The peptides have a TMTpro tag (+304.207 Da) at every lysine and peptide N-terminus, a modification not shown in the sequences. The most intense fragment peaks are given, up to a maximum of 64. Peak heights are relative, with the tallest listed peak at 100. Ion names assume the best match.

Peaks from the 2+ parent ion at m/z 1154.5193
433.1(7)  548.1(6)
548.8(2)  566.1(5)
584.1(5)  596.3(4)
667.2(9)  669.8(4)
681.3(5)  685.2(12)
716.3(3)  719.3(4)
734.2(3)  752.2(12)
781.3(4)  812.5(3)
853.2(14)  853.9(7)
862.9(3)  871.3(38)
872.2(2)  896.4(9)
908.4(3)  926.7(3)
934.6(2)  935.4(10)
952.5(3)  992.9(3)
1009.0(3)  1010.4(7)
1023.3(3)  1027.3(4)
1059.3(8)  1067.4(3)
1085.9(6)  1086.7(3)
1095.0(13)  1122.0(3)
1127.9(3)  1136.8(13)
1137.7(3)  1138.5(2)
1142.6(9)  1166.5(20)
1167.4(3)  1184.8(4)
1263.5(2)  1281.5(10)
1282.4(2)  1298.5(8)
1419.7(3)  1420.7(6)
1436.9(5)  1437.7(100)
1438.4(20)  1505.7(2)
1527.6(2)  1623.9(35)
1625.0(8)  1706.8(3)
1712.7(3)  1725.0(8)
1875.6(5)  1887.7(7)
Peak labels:
433.1,b1
566.1,y5-H2O
584.1,y5
596.3,b2
667.2,b3
685.2,y6
781.3,b4
853.2,y7-H2O
871.3,y7
872.2,y7+i
896.4,b5
952.5,y8-H2O
1010.4,b6
1027.3,y9
1067.4,b7
1142.6,y10
1166.5,b8
1167.4,b8+i
1263.5,b9-H2O
1281.5,b9
1282.4,b9+i
1298.5,y12
1419.7,b11-H2O
1420.7,b11-NH3
1437.7,b11
1527.6,y14
1623.9,b12
1625.0,b12+i
1706.8,b13-H2O
1712.7,y16
1725.0,b13
1875.6,y17
1887.7,b14
Assignment: QYANDNGVDGVWTYDDAT, confident, 99%
Molecular formula: C94[13C]7H143N23[15N]2O37
Calculated mass: 2307.0252 Da
Mass error: -0.5 ppm
Explained intensity: 68%
Bond coverage: 13 of 17
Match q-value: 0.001
Source protein: Immunoglobulin G-binding protein G (spg, P06654)
Position in protein: 328-345
Observed mass: 2307.024 Da
Stretches of unproven order: G10-V11, D15-T18

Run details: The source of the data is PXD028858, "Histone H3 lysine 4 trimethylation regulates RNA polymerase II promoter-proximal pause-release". Taxonomy: Mus musculus. The digestion used trypsin. The fragmentation method was CID, and the measurements were made on Orbitrap Fusion Lumos. Expect fragment mass errors of up to 0.5 m/z.